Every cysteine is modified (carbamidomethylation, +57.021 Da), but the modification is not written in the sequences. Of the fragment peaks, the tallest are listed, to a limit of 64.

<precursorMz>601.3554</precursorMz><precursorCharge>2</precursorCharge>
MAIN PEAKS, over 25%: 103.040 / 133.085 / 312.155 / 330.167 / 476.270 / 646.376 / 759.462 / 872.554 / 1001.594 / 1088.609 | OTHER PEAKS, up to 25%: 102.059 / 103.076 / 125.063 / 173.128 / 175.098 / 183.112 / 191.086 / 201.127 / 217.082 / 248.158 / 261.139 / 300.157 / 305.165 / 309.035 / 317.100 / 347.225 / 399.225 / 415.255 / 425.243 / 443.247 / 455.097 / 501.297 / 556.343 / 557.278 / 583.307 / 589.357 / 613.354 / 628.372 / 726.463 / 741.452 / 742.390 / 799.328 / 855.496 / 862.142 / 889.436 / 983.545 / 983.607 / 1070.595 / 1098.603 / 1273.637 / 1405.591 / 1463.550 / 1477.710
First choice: LSELLGIEVTK (prob. 99%)
Formula: C54H96N12O18 | Calculated monoisotopic mass: 1200.6966 Da | Precursor mass error: -0.3 ppm | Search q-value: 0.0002 | Source protein: Phosphoglycerate kinase 1, chloroplastic (PGK1, Q9LD57) | Location: 159-169 | Organism: Arabidopsis thaliana | Measured neutral mass: 1200.696 Da
Interpreted peaks: y2 (248.16), y3 (347.23), y4 (476.27), y5 (589.36), y6 (646.38), y7 (759.46), y8 (872.55), y9 (1001.59), y9 2+ (501.30), y10 (1088.61), b2 (201.13), b3 (330.17), b4 (443.25), b5 (556.34), b6 (613.35), b8 (855.50), y6-H2O (628.37), y7-H2O (741.45), y10-H2O (1070.60), b2-H2O (183.11), b3-H2O (312.16), b4-H2O (425.24), a2 (173.13), a4 (415.26), int SE (217.08), int GIE (300.16), int GIEV (399.23)

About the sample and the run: The biological material was derived from Arabidopsis thaliana. Phosphopeptide-enriched protein digests from Arabidopsis plants analysed by LC-MS/MS on a TripleTOF 5600. The protease here was trypsin. Source instrument: TripleTOF 5600.